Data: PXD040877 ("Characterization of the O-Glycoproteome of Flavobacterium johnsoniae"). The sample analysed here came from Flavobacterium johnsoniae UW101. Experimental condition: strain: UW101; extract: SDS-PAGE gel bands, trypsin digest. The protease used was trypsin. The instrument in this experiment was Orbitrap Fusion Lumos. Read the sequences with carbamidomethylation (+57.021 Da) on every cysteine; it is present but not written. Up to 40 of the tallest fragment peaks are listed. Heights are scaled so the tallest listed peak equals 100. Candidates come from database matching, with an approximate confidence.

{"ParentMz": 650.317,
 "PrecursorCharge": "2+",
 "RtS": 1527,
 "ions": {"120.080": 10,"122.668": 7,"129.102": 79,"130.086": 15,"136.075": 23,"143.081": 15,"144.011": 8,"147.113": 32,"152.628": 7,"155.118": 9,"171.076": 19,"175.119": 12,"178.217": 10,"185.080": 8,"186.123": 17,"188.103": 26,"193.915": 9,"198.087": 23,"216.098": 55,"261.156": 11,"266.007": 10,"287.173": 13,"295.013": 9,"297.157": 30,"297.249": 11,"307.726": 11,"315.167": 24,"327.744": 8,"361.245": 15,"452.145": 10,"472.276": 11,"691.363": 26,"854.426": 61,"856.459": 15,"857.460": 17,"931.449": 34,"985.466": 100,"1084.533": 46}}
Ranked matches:
- NTVMYSDQTIK [very high, 99%]
Calculated monoisotopic mass: 1298.6177 Da
Intensity explained: 68%
Organism: Flavobacterium johnsoniae
Measured neutral mass: 1298.619 Da
Fragment annotation: y(8) = 985.47, y(1)-18 = 129.10, y(7) = 854.43, b(2) = 216.10, y(9) = 1084.53, y(1) = 147.11, b(3)-18 = 297.16, a(2) = 188.10, y(6) = 691.36, b(3) = 315.17, immonium Y = 136.08, b(2)-18 = 198.09, y(1)-17 = 130.09, y(3) = 361.25, a(3) = 287.17, y(4)-17 = 472.28